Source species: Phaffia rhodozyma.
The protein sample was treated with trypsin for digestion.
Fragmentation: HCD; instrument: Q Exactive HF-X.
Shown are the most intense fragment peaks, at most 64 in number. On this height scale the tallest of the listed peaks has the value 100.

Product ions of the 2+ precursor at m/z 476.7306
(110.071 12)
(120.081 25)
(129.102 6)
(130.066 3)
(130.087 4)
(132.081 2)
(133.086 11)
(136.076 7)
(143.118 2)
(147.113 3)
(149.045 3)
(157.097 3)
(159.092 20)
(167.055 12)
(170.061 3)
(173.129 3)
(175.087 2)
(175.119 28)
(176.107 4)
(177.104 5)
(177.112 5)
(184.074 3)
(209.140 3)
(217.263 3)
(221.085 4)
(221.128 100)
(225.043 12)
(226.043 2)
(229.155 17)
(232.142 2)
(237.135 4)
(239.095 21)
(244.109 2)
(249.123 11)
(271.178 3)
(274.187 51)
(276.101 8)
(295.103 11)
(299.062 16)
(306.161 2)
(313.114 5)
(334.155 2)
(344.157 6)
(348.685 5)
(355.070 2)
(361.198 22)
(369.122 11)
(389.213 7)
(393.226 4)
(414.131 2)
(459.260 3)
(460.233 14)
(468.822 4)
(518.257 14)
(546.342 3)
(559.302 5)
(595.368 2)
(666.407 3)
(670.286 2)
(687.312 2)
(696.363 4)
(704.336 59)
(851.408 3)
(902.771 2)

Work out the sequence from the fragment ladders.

The neutral mass is 951.447 Da for the 2+ precursor at m/z 476.7306.

y ladder as read from the C-terminus, with water plus a proton (19.018) as the base:
y1 175.119: +156.101 = R
y2 274.187: +99.068 = V
y3 389.213: +115.026 = D
y4 518.257: +129.044 = E
y5 704.336: +186.079 = W
y6 851.408: +147.072 = F
Spacing between the final y ion and MH+: 101.05 = T

Peptide match TFWEDVR; calc. mass 951.445 Da.

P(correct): 99%
Annotation:
a2: 221.13
y5: 704.34
y2: 274.19
y1: 175.12
imm. F: 120.08
imm. W: 159.09
y4: 518.26
b2: 249.12
y3: 389.21
y5-NH3++: 344.16
y6: 851.41
internal-FW-CO: 306.16
internal-FW: 334.16
y5-NH3: 687.31